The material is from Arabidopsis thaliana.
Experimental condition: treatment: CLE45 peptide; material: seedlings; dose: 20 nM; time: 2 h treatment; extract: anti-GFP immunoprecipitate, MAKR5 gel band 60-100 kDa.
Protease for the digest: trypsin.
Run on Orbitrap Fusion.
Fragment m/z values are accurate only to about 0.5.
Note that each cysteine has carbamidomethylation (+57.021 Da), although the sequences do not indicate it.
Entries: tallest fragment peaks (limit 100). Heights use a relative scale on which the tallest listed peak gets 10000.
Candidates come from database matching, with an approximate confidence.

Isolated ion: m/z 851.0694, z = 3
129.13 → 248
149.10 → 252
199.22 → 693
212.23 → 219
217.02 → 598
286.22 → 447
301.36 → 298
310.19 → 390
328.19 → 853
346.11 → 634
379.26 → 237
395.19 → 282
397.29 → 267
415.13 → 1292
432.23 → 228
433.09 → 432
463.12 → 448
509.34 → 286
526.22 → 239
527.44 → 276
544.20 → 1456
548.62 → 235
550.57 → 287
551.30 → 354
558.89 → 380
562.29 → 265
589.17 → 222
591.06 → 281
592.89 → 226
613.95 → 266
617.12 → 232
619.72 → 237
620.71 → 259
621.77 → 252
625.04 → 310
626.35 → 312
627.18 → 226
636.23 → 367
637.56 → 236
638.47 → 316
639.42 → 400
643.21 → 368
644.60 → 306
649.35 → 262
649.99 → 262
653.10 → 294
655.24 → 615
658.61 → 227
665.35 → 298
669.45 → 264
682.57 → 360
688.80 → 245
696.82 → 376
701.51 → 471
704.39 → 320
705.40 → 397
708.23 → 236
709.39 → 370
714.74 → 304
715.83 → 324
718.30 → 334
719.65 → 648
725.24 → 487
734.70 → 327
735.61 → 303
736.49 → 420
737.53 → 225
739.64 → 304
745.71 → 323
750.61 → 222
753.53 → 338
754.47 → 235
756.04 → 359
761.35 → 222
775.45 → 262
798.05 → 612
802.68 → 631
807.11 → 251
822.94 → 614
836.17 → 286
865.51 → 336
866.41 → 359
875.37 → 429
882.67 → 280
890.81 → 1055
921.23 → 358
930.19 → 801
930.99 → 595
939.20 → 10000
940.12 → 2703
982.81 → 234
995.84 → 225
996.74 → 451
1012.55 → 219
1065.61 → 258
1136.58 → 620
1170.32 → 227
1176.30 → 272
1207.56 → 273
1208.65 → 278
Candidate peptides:
1) [Acetyl]-SSESEIPPLSSSTAAAEESGEKTSK, confident
PTMs: acetylation on the N-terminus | Molecular formula: C104H171N27O47 | Calculated mass: 2550.1821 Da | Share of listed intensity explained: 38% | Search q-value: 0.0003 | Protein's organism: Arabidopsis thaliana
Fragment assignments: 217.02 = b2+; 328.19 = b3-H2O+; 346.11 = b3+; 415.13 = b4-H2O+; 433.09 = b4+; 544.20 = b5-H2O+; 649.35 = y6+; 718.30 = y7-H2O+; 890.81 = y18++; 930.19 = y19-H2O++; 939.20 = y19++; 1136.58 = y11+; 1207.56 = y12+